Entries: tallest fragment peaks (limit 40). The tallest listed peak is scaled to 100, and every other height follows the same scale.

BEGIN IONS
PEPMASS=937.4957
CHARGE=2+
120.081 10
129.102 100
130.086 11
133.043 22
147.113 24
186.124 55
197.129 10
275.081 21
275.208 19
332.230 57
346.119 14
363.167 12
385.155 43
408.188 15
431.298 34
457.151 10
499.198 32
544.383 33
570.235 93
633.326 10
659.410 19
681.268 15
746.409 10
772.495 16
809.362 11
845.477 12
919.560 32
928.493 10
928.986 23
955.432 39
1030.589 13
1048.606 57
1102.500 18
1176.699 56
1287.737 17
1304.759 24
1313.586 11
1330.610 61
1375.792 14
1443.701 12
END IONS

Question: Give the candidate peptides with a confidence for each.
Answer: {"[-17.0265]-QIC[+57.0215]NAQKEFLDIVGKK": "confident, 99%"}

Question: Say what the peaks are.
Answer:
mz,ion
129.102,y1-H2O
570.235,b5
1330.610,b11
1048.606,y9
332.230,y3
1176.699,y10
186.124,internal GK
385.155,b3
955.432,b8
431.298,y4
544.383,y5
919.560,y8
499.198,b4
1304.759,y11
147.113,y1
928.986,p-NH3++
133.043,immonium C(cam)
275.081,internal C[+57.0215]N
659.410,y6
275.208,y2
1102.500,b9
1287.737,y11-NH3
772.495,y7
681.268,b6-NH3
1375.792,y12
346.119,internal C[+57.0215]NA
1030.589,y9-H2O
1443.701,b12
809.362,b7-NH3
130.086,y1-NH3
1313.586,b11-NH3
120.081,immonium F
928.493,p-H2O++
197.129,a2